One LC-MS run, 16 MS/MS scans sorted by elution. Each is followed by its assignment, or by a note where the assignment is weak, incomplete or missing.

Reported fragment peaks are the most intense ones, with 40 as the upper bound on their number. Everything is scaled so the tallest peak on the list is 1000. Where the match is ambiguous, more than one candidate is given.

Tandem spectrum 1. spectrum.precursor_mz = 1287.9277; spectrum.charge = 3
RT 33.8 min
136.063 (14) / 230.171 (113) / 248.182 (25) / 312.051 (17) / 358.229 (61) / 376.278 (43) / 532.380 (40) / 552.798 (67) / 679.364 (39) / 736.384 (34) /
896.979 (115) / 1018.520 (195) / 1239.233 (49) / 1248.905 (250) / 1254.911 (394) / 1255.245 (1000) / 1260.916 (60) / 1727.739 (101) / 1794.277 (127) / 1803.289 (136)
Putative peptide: [TMT6plex]-QTGYGWIC[Carbamidomethyl]QEC[Carbamidomethyl]DSS[Phospho]SSK[TMT6plex]EDENEAERK[TMT6plex] as its M+1 isotope (low, 40%); alternatively [TMT6plex]-QTGYGWIC[Carbamidomethyl]QEC[Carbamidomethyl]DSSS[Phospho]SK[TMT6plex]EDENEAERK[TMT6plex] as its M+1 isotope (very low, 25%); alternatively [TMT6plex]-QTGYGWIC[Carbamidomethyl]QEC[Carbamidomethyl]DS[Phospho]SSSK[TMT6plex]EDENEAERK[TMT6plex] as its M+1 isotope (very low, 20%)
From protein: PHD finger protein 14 (PHF14, O94880)
Location: 908-933
Peak labels (best match): {"1018.520": "b7-17", "896.979": "y11^2", "230.171": "whole tag", "1727.739": "b12", "552.798": "y7^2", "358.229": "b1", "376.278": "y1", "532.380": "y2", "679.364": "b4", "736.384": "b5"}

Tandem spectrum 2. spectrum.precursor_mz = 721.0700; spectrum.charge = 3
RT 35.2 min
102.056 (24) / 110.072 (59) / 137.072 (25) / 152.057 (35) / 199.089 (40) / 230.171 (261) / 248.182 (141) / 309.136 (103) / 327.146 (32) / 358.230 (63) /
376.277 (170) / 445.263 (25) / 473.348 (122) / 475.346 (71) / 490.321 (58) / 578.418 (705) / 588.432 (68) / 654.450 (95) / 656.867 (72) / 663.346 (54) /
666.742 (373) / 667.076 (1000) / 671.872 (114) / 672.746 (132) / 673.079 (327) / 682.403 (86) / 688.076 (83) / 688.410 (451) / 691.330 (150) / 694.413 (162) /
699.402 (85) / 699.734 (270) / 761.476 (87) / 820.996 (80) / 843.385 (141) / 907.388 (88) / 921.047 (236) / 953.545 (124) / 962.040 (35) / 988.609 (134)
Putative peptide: [TMT6plex]-QSMDM[Oxidation]S[Phospho]PIK[TMT6plex]IVK[TMT6plex] as its M+1 isotope (high, 90%)
Modifications: a TMT 6/10/11-plex tag on the N-terminus, oxidation on M5, phosphorylation on S6, a TMT 6/10/11-plex tag on K9 and a TMT 6/10/11-plex tag on K12
Monoisotopic mass: 2159.1704 Da
From protein: ATP-dependent RNA helicase DHX8 (DHX8, Q14562)
Location: 455-466
Peak labels: {"578.418": "y6^2", "688.410": "precursor-98^3 13C", "699.734": "precursor-64^3 13C", "230.171": "whole tag", "376.277": "y1", "691.330": "b4", "473.348": "y4^2", "907.388": "b6-98", "699.402": "precursor-64^3", "688.076": "precursor-98^3", "475.346": "y2", "588.432": "y3", "358.230": "b1", "445.263": "b2"}

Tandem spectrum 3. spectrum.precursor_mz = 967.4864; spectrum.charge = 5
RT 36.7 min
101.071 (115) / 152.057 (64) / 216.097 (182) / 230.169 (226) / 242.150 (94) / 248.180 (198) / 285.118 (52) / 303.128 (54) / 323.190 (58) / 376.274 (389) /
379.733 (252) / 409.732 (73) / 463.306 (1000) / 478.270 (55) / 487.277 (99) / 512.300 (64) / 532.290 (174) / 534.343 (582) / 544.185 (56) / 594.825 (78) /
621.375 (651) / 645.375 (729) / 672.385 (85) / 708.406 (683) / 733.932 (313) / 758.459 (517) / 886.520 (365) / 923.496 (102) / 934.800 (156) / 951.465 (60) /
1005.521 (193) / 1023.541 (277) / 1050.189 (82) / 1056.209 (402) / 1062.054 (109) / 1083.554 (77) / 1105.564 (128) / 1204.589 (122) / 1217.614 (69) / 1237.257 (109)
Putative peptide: [TMT6plex]-SGSALLQSQSSTEDPK[TMT6plex]DEPAELK[TMT6plex]PDSEDLS[Phospho]SQSSASK[TMT6plex] as its M+1 isotope (very low, 30%); alternatively [TMT6plex]-SGSALLQSQSSTEDPK[TMT6plex]DEPAELK[TMT6plex]PDS[Phospho]EDLSSQSSASK[TMT6plex] as its M+1 isotope (very low, 15%); alternatively [TMT6plex]-SGSALLQSQSS[Phospho]TEDPK[TMT6plex]DEPAELK[TMT6plex]PDSEDLSSQSSASK[TMT6plex] as its M+1 isotope (very low, 15%); alternatively [TMT6plex]-SGSALLQSQS[Phospho]STEDPK[TMT6plex]DEPAELK[TMT6plex]PDSEDLSSQSSASK[TMT6plex] as its M+1 isotope (very low, 10%)
Peak labels (best match): {"463.306": "y2", "645.375": "b5", "708.406": "y5", "621.375": "y4", "534.343": "y3", "758.459": "b6", "376.274": "y1", "886.520": "b7", "230.169": "whole tag", "216.097": "internal QS", "532.290": "b4", "101.071": "Q immonium", "923.496": "y7", "242.150": "internal LQ", "409.732": "y6-18^2", "544.185": "internal PDSED", "303.128": "internal SQS", "285.118": "internal SQS-18"}

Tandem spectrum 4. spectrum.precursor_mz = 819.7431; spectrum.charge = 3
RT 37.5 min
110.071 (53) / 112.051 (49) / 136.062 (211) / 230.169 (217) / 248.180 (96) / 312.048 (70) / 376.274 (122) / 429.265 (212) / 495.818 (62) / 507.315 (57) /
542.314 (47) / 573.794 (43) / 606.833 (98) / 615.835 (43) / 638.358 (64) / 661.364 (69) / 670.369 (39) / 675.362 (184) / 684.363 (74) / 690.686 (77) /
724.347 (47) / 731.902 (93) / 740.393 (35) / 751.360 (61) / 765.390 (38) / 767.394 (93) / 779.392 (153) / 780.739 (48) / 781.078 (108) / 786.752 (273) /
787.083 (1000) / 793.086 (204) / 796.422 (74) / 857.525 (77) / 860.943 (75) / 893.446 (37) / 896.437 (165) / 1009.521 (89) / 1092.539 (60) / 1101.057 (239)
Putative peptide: [TMT6plex]-NSK[TMT6plex]S[Phospho]PEEHLEEMMK[TMT6plex] as its M+1 isotope (high, 90%); alternatively [TMT6plex]-NS[Phospho]K[TMT6plex]SPEEHLEEMMK[TMT6plex] as its M+1 isotope (very low, 10%)
Modifications: a TMT 6/10/11-plex tag on the N-terminus, a TMT 6/10/11-plex tag on K3, phosphorylation on S4 and a TMT 6/10/11-plex tag on K14
Monoisotopic mass: 2455.2097 Da
From protein: Tyrosine-protein kinase BAZ1B (BAZ1B, Q9UIG0)
Location: 358-371
Peak labels (best match): {"787.083": "precursor-98^3 13C", "786.752": "precursor-98^3", "230.169": "whole tag", "429.265": "b4-98^2", "675.362": "b8-98^2", "896.437": "y5", "376.274": "y1", "606.833": "b7-98^2", "767.394": "y4", "731.902": "b9-98^2", "1009.521": "y6", "857.525": "b4-98", "860.943": "b11-98^2", "796.422": "b10-98^2", "638.358": "y3", "751.360": "y10^2", "507.315": "y2", "110.071": "H immonium", "724.347": "b8^2", "542.314": "b6-98^2", "573.794": "y7^2"}

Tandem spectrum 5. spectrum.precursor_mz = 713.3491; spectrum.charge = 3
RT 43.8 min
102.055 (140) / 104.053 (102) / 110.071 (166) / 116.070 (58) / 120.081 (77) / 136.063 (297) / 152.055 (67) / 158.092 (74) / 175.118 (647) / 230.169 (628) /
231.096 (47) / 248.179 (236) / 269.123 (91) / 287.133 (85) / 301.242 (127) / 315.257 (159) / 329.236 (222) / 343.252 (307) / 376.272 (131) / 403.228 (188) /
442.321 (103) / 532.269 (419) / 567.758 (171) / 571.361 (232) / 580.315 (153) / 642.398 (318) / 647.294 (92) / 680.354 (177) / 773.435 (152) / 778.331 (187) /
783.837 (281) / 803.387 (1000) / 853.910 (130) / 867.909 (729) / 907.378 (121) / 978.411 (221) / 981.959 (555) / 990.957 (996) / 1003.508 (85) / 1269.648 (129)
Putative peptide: [TMT6plex]-VLEAMTERAEMDEVER as its M+1 isotope (very high, 99%)
Modifications: a TMT 6/10/11-plex tag on the N-terminus
Monoisotopic mass: 2136.0394 Da
From protein: Protein diaphanous homolog 1 (DIAPH1, O60610)
Location: 279-294
Peak labels: {"803.387": "b12^2", "867.909": "b13^2", "175.118": "y1", "230.169": "whole tag", "981.959": "b15^2", "532.269": "y4", "642.398": "b4", "783.837": "y13^2", "571.361": "b3", "329.236": "b1", "978.411": "y8", "403.228": "y3", "778.331": "y6", "680.354": "b10^2", "567.758": "y9^2", "580.315": "b8^2", "773.435": "b5", "102.055": "E immonium", "301.242": "a1", "907.378": "y7", "442.321": "b2", "104.053": "M immonium", "647.294": "y5", "287.133": "y2-17", "158.092": "y1-17", "231.096": "internal TE"}

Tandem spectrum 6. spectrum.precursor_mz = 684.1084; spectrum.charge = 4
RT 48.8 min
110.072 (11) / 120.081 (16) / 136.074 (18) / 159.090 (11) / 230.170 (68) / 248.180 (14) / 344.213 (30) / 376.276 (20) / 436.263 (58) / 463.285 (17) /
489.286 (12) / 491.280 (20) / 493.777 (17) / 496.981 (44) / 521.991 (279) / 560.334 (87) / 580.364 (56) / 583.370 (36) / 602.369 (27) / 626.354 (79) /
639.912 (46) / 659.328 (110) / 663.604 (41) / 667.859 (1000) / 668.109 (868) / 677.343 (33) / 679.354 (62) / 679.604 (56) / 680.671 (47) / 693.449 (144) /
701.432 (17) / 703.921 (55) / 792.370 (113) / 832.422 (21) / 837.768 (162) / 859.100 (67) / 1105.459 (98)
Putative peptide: [TMT6plex]-NFGEDM[Oxidation]DDERLK[TMT6plex]DLFGK[TMT6plex] as its M+1 isotope (very high, 99%)
Modifications: a TMT 6/10/11-plex tag on the N-terminus, oxidation on M6, a TMT 6/10/11-plex tag on K12 and a TMT 6/10/11-plex tag on K17
Monoisotopic mass: 2731.4096 Da
Peak labels: {"667.859": "precursor-64^4", "668.109": "precursor-64^4 13C", "521.991": "y9^3", "693.449": "y4", "792.370": "b5", "659.328": "b4-18", "1105.459": "b8-64", "560.334": "y10^3", "230.170": "whole tag", "679.354": "precursor-18^4", "580.364": "y3", "679.604": "precursor-17^4", "639.912": "y7^2", "583.370": "y6^2", "677.343": "b4", "344.213": "b1", "376.276": "y1", "491.280": "b2", "463.285": "a2", "120.081": "F immonium"}

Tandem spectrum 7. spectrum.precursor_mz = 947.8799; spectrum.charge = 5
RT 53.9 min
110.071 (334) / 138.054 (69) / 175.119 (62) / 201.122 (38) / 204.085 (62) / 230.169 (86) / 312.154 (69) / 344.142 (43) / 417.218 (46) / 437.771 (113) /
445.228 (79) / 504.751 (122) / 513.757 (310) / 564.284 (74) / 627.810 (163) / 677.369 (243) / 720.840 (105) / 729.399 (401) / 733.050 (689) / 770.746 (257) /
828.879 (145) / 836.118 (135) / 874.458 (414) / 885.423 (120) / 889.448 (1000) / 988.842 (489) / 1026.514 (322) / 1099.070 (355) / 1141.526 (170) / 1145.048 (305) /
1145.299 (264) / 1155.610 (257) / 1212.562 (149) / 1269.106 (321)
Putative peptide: [TMT6plex]-TGEK[TMT6plex]PNGSVEPERELDLPVDLDDISEADLDHPDLFQNR as its M+2 isotope (high, 90%)
Modifications: a TMT 6/10/11-plex tag on the N-terminus and a TMT 6/10/11-plex tag on K4
Monoisotopic mass: 4732.3510 Da
From protein: Secretogranin-2 (SCG2, P13521)
Location: 371-408
Peak labels: {"889.448": "y7", "733.050": "b16^3", "988.842": "b23^3", "874.458": "b20^3", "729.399": "b10^2", "1099.070": "b16^2", "110.071": "H immonium", "1026.514": "y8", "1269.106": "y22^2", "513.757": "y8^2", "1155.610": "b17^2", "770.746": "b17^3", "677.369": "y5", "1141.526": "y9", "627.810": "y10^2", "1212.562": "y21^2", "828.879": "y14^2", "836.118": "b19^3", "504.751": "y8-18^2", "885.423": "y15^2", "437.771": "b4^2", "720.840": "y12^2", "230.169": "whole tag", "445.228": "y7^2", "564.284": "y4", "312.154": "internal PVD", "175.119": "y1", "417.218": "y3", "344.142": "internal DLD", "201.122": "internal IS"}

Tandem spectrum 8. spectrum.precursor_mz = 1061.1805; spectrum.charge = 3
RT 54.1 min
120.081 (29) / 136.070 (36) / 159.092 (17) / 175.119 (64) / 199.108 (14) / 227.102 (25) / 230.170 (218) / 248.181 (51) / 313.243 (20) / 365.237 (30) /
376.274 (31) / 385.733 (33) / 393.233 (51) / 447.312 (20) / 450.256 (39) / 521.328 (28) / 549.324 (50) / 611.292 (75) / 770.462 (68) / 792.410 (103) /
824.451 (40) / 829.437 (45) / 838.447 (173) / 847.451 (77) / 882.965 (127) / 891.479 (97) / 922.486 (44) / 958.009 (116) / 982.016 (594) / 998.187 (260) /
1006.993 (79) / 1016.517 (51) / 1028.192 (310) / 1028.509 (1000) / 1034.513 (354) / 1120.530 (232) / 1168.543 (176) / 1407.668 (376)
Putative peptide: [TMT6plex]-YGVNEVC[Carbamidomethyl]S[Phospho]PTK[TMT6plex]PAAPFSPESWYR as its M+1 isotope (very high, 99%)
Modifications: a TMT 6/10/11-plex tag on the N-terminus, carbamidomethylation on C7, phosphorylation on S8 and a TMT 6/10/11-plex tag on K11
Monoisotopic mass: 3179.5193 Da
From protein: Kinesin-like protein KIF26B (KIF26B, Q2KJY2)
Location: 20-42
Peak labels: {"982.016": "y15^2", "1407.668": "y12", "1028.192": "precursor-98^3", "1120.530": "b8-98", "230.170": "whole tag", "1168.543": "y9", "838.447": "b11-98^2", "882.965": "y13^2", "958.009": "b14-98^2", "792.410": "b5", "891.479": "b6", "1006.993": "b14^2", "611.292": "y4", "175.119": "y1", "1016.517": "y16-98^2", "393.233": "b1", "549.324": "b3", "922.486": "b13-98^2", "450.256": "b2", "365.237": "a1", "120.081": "F immonium", "521.328": "a3", "227.102": "internal PE", "159.092": "W immonium", "199.108": "internal PT"}

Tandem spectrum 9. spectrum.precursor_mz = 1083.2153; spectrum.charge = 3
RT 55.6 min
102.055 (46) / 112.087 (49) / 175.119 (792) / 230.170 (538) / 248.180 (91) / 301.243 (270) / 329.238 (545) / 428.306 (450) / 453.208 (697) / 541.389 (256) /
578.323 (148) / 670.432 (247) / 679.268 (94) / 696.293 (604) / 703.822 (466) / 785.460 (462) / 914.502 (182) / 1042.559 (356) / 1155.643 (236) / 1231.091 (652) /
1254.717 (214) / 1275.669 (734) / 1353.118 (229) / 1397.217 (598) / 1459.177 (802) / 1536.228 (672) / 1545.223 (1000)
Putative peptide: [TMT6plex]-VVIEDEQLVLGASQEPVGRWDQDYDR as its M+2 isotope (very high, 99%)
Modifications: a TMT 6/10/11-plex tag on the N-terminus
Monoisotopic mass: 3244.6203 Da
From protein: Twinfilin-2 (TWF2, Q6IBS0)
Location: 30-55
Peak labels: {"175.119": "y1", "1275.669": "b21^2", "453.208": "y3", "1231.091": "y21^2", "696.293": "y5", "1397.217": "b23^2", "329.238": "b1", "230.170": "whole tag", "703.822": "y11^2", "785.460": "b5", "428.306": "b2", "1042.559": "b7", "301.243": "a1", "541.389": "b3", "670.432": "b4", "1155.643": "b8", "1353.118": "y23^2", "1254.717": "b9", "914.502": "b6", "679.268": "y5-17", "112.087": "R-17 immonium", "102.055": "E immonium"}

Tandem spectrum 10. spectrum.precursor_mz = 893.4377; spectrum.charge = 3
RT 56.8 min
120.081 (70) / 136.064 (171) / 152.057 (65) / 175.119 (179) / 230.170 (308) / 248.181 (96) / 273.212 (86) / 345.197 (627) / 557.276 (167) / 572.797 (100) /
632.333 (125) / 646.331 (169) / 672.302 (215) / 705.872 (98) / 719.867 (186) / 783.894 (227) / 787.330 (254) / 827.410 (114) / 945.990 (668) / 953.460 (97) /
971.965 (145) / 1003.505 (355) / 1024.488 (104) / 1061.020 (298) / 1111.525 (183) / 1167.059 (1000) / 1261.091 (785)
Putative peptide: [TMT6plex]-DPDDDK[TMT6plex]FFQSAMSIC[Carbamidomethyl]SSLR as its M+1 isotope (very high, 99%)
Modifications: a TMT 6/10/11-plex tag on the N-terminus, a TMT 6/10/11-plex tag on K6 and carbamidomethylation on C15
Monoisotopic mass: 2676.2929 Da
From protein: Small ribosomal subunit protein mS39 (PTCD3, Q96EY7)
Location: 409-427
Peak labels: {"1167.059": "y18^2", "945.990": "y14^2", "345.197": "b1", "1003.505": "y15^2", "230.170": "whole tag", "1061.020": "y16^2", "787.330": "b5", "783.894": "b9^2", "672.302": "b4", "719.867": "b8^2", "1111.525": "y10", "175.119": "y1", "646.331": "b7^2", "557.276": "b3", "971.965": "b13^2", "827.410": "b10^2", "1024.488": "y9", "572.797": "b6^2", "953.460": "y8", "120.081": "F immonium"}

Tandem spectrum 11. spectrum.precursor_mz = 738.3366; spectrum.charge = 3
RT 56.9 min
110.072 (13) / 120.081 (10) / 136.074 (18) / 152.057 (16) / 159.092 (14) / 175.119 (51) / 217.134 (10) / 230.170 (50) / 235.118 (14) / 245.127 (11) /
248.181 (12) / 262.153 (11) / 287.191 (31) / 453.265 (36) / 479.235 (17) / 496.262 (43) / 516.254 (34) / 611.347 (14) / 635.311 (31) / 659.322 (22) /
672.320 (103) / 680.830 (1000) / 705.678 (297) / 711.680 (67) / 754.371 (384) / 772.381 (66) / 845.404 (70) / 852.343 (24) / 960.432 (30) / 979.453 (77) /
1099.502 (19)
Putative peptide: [TMT6plex]-GPS[Phospho]WDPFRDWYPHSR as its M+1 isotope (very high, 99%)
Modifications: a TMT 6/10/11-plex tag on the N-terminus and phosphorylation on S3
Monoisotopic mass: 2210.9890 Da
From protein: Heat shock protein beta-1 (HSPB1, P04792)
Location: 13-27
Peak labels: {"680.830": "y10^2", "754.371": "b5-98", "672.320": "y10-17^2", "845.404": "y6", "175.119": "y1", "230.170": "whole tag", "496.262": "y4", "453.265": "b3-98", "516.254": "internal DPFR", "287.191": "b1", "635.311": "b9-98^2", "960.432": "y7", "852.343": "b5", "659.322": "y5", "1099.502": "y8-17", "136.074": "Y immonium", "479.235": "y4-17", "235.118": "internal PH", "159.092": "W immonium", "110.072": "H immonium", "262.153": "y2", "245.127": "y2-17", "120.081": "F immonium"}

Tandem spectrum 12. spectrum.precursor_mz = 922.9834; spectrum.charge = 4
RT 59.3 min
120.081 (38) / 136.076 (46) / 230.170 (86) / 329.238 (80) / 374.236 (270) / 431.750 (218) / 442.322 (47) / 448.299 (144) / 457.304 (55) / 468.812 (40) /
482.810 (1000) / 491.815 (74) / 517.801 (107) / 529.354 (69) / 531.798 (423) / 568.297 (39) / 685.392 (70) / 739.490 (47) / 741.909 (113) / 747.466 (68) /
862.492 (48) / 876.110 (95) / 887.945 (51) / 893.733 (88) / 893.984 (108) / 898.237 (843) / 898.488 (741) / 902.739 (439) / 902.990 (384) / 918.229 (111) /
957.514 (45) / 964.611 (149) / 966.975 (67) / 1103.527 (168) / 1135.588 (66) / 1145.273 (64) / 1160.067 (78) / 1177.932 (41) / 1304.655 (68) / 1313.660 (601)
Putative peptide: [TMT6plex]-VLSPLRS[Phospho]PPLIGSESAYESFLSADDK[TMT6plex]ASGR as its M+1 isotope (high, 90%)
Modifications: a TMT 6/10/11-plex tag on the N-terminus, phosphorylation on S7 and a TMT 6/10/11-plex tag on K26
Monoisotopic mass: 3686.8963 Da
From protein: Microtubule-associated protein 1B (MAP1B, P46821)
Location: 1394-1423
Peak labels: {"482.810": "b7-98^2", "898.237": "precursor-98^4", "898.488": "precursor-98^4 13C", "1313.660": "y23^2", "531.798": "b7^2", "374.236": "y5^2", "431.750": "y6^2", "1103.527": "y19^2", "964.611": "b7-98", "448.299": "b6^2", "918.229": "precursor-18^4", "876.110": "y23^3", "230.170": "whole tag", "329.238": "b1", "1160.067": "y20^2", "685.392": "b10^2", "529.354": "b3", "1304.655": "y23-18^2", "747.466": "y5", "966.975": "y16^2", "1135.588": "y9", "887.945": "y14^2", "862.492": "y6", "739.490": "b5", "442.322": "b2", "136.076": "Y immonium", "957.514": "b16^2", "568.297": "y9^2", "120.081": "F immonium"}

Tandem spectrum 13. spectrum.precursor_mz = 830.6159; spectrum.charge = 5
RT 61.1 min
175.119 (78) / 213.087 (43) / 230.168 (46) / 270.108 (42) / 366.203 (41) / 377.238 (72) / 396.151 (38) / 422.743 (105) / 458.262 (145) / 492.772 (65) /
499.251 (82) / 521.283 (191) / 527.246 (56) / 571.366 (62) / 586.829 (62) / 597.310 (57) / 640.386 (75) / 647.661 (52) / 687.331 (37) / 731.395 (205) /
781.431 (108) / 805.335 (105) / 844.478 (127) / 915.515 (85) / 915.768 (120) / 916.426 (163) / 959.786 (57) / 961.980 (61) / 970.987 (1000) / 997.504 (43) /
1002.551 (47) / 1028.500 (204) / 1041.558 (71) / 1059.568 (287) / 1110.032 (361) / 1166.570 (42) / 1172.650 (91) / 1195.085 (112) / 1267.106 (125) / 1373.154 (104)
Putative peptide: [TMT6plex]-VLEC[Carbamidomethyl]LASGIVMPDGSGIYDPC[Carbamidomethyl]EK[TMT6plex]EATDAIGHLDR as its M+2 isotope (very high, 99%)
Modifications: a TMT 6/10/11-plex tag on the N-terminus, carbamidomethylation on C4, carbamidomethylation on C21 and a TMT 6/10/11-plex tag on K23
Monoisotopic mass: 4146.0477 Da
From protein: Interleukin enhancer-binding factor 3 (ILF3, Q12906)
Location: 275-308
Peak labels: {"970.987": "y15^2", "1110.032": "y17^2", "1059.568": "b8", "731.395": "b4", "1028.500": "y16^2", "844.478": "b5", "1267.106": "y21^2", "915.768": "y23^3", "1195.085": "y19^2", "781.431": "y7", "1373.154": "y23^2", "1172.650": "b9", "915.515": "b6", "499.251": "y9^2", "175.119": "y1", "1041.558": "b8-18", "571.366": "b3", "961.980": "y15-18^2", "597.310": "y5", "527.246": "internal PDGSGI", "647.661": "y15^3", "1002.551": "b7", "230.168": "whole tag", "213.087": "internal PD", "997.504": "y9", "270.108": "internal PDG", "1166.570": "y18^2"}

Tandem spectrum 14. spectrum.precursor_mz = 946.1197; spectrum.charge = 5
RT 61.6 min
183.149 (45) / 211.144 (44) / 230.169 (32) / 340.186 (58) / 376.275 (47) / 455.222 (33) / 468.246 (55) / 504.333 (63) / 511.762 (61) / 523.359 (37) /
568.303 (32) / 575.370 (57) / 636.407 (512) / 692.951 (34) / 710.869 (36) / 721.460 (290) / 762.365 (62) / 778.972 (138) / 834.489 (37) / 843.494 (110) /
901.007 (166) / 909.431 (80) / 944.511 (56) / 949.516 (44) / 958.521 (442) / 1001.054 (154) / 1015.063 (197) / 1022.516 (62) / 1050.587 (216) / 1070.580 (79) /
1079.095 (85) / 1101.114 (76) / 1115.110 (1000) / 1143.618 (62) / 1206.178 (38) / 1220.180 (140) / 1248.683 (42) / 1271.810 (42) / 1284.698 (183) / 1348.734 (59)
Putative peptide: [TMT6plex]-C[Carbamidomethyl]SEGVFLLTTTPRPVIVEPLEQLDDEDGLPEK[TMT6plex]LAQK[TMT6plex] as its M+2 isotope (very high, 99%)
Modifications: a TMT 6/10/11-plex tag on the N-terminus, carbamidomethylation on C1, a TMT 6/10/11-plex tag on K32 and a TMT 6/10/11-plex tag on K36
Monoisotopic mass: 4723.5603 Da
From protein: Splicing factor, proline- and glutamine-rich (SFPQ, P23246)
Location: 431-466
Peak labels: {"1115.110": "b18^2", "636.407": "y7^2", "958.521": "y13^2", "721.460": "y9^2", "1050.587": "b17^2", "1015.063": "y14^2", "1284.698": "b21^2", "901.007": "y12^2", "1001.054": "b16^2", "1220.180": "b20^2", "778.972": "y10^2", "843.494": "y11^2", "1079.095": "y15^2", "909.431": "b6", "1070.580": "y15-17^2", "504.333": "y2", "1022.516": "b7", "1143.618": "y16^2", "762.365": "b5", "1348.734": "b22^2", "340.186": "internal EPL", "575.370": "y3", "944.511": "b15^2", "468.246": "internal PLEQ", "376.275": "y1", "183.149": "internal PL-28", "949.516": "y13-18^2", "211.144": "internal PL", "1248.683": "y18^2", "1271.810": "y7", "523.359": "y5^2", "834.489": "y11-18^2", "692.951": "y8^2", "230.169": "whole tag"}

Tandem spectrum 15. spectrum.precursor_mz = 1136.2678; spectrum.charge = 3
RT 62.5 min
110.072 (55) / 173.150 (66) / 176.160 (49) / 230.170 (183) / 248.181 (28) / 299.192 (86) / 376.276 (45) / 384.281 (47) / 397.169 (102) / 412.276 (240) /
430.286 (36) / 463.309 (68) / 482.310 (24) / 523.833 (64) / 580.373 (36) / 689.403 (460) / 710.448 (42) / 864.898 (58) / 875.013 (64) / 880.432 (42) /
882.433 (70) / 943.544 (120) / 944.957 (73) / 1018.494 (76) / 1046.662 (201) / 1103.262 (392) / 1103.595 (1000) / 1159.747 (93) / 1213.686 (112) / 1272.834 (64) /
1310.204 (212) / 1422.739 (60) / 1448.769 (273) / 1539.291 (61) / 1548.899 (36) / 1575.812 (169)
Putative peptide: [TMT6plex]-S[Phospho]LPEEDVAEIQHAEEFLIK[TMT6plex]PESK[TMT6plex] as its M+1 isotope (very high, 99%)
Modifications: a TMT 6/10/11-plex tag on the N-terminus, phosphorylation on S1, a TMT 6/10/11-plex tag on K19 and a TMT 6/10/11-plex tag on K23
Monoisotopic mass: 3404.7725 Da
From protein: H/ACA ribonucleoprotein complex subunit DKC1 (DKC1, O60832)
Location: 21-43
Peak labels: {"1103.595": "precursor-98^3 13C", "689.403": "y4", "1103.262": "precursor-98^3", "1448.769": "y21^2", "412.276": "b2-98", "1310.204": "b19-98^2", "1046.662": "y5", "230.170": "whole tag", "943.544": "y12^2", "1213.686": "y17^2", "397.169": "b1", "1159.747": "y6", "1018.494": "b16-98^2", "944.957": "b15-98^2", "882.433": "b6-98", "463.309": "y2", "523.833": "y5^2", "875.013": "y11^2", "1272.834": "y7", "1422.739": "b11-98", "864.898": "b13^2", "110.072": "H immonium", "376.276": "y1", "710.448": "y8^2", "880.432": "b14-98^2", "580.373": "y6^2"}

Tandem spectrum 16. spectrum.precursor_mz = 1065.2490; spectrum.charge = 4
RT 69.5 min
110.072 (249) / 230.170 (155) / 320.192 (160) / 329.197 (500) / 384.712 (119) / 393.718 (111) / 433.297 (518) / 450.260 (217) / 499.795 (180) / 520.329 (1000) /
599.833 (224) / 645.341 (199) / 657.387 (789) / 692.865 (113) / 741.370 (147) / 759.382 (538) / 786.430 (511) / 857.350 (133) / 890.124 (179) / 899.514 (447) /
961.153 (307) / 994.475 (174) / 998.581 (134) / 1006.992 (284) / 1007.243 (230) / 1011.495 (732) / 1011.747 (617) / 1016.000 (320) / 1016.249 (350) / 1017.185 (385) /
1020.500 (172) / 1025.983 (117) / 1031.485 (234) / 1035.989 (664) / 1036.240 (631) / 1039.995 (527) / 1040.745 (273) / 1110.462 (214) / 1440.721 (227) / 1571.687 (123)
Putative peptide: [TMT6plex]-ATSS[Phospho]SNPSS[Phospho]PAPDWYK[TMT6plex]DFVTDADAEVLEHSGK[TMT6plex] as its M+2 isotope (very low, 20%); alternatively [TMT6plex]-ATSSS[Phospho]NPSS[Phospho]PAPDWYK[TMT6plex]DFVTDADAEVLEHSGK[TMT6plex] as its M+2 isotope (very low, 20%); alternatively [TMT6plex]-ATS[Phospho]SSNPSS[Phospho]PAPDWYK[TMT6plex]DFVTDADAEVLEHSGK[TMT6plex] as its M+2 isotope (very low, 20%); alternatively [TMT6plex]-ATSS[Phospho]SNPS[Phospho]SPAPDWYK[TMT6plex]DFVTDADAEVLEHSGK[TMT6plex] as its M+2 isotope (very low, 10%)
Peak labels (best match): {"520.329": "y3", "657.387": "y4", "759.382": "b6-98", "433.297": "y2", "786.430": "y5", "329.197": "y4^2", "899.514": "y6", "110.072": "H immonium", "1440.721": "y21^2", "599.833": "y9^2", "450.260": "y6^2", "1110.462": "b9-98", "645.341": "b5-98", "499.795": "y7^2", "890.124": "y19^3", "320.192": "y4-18^2", "230.170": "whole tag", "741.370": "y12-18^2", "998.581": "y7", "857.350": "b6", "384.712": "y5-18^2", "692.865": "y11^2", "393.718": "y5^2"}

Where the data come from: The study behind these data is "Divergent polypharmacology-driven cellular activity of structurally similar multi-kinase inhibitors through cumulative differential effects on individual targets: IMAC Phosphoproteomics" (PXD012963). The sample derives from Homo sapiens. The study compares two structurally related multi-kinase inhibitors, foretinib and cabozantinib, in lung cancer cells to explain their different anticancer activity. This dataset holds IMAC phosphoproteomics of H1155 cells treated with either drug or DMSO in duplicate, with all six samples combined in one TMT 6-plex pool and split into fractions. Experimental condition: strain: NCI-H1155; material: cells; health: lung cancer cell line; dose: 1 µM; time: 3 h; extract: IMAC phosphopeptide enrichment; tmt channels: DMSO vehicle, foretinib, cabozantinib (duplicates each). The protease here was trypsin. For these measurements the instrument was Q Exactive.